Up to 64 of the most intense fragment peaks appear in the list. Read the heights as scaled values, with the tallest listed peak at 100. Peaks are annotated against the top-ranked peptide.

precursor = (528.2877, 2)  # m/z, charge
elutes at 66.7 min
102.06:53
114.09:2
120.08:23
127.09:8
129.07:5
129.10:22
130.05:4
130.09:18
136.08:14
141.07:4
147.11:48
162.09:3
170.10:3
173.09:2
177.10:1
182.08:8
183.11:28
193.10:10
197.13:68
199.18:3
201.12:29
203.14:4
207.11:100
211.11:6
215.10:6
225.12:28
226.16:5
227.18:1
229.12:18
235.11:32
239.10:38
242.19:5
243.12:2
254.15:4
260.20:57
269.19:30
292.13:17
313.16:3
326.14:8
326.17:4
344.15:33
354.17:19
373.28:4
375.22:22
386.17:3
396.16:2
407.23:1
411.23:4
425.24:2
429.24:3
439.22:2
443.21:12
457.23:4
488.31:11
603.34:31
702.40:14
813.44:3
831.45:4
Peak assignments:
  147.11 y1
  260.20 y2
  375.22 y3
  488.31 y4
  603.34 y5
  702.40 y6
  831.45 y7
  225.12 b2
  354.17 b3
  129.10 y1-18
  130.09 y1-17
  242.19 y2-18
  813.44 y7-18
  207.11 b2-18
  197.13 a2
  326.17 a3
  201.12 internal EV-28
  211.11 internal EV-18
  215.10 internal VD
  229.12 internal EV
  326.14 internal EVD-18
  344.15 internal EVD
  443.21 internal VDID
  457.23 internal LEVD
  102.06 immonium E
Candidate: [-17.0265]-QLEVDIDIK
Assignment confidence: 99%
Modified residues: cyclisation to pyroglutamate on the N-terminus; Calculated mass: 1054.5546 Da; Matched intensity: 69%; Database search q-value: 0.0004; Protein match: Fibrinogen alpha chain (FGA, A0A3Q2HTG2); Precursor neutral mass: 1054.561 Da

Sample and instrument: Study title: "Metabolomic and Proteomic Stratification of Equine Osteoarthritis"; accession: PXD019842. Sample source (organism): Equus caballus. Sample details: material: synovial fluid; extract: ProteoMiner depleted. Cleaved with trypsin. The data come from Q Exactive.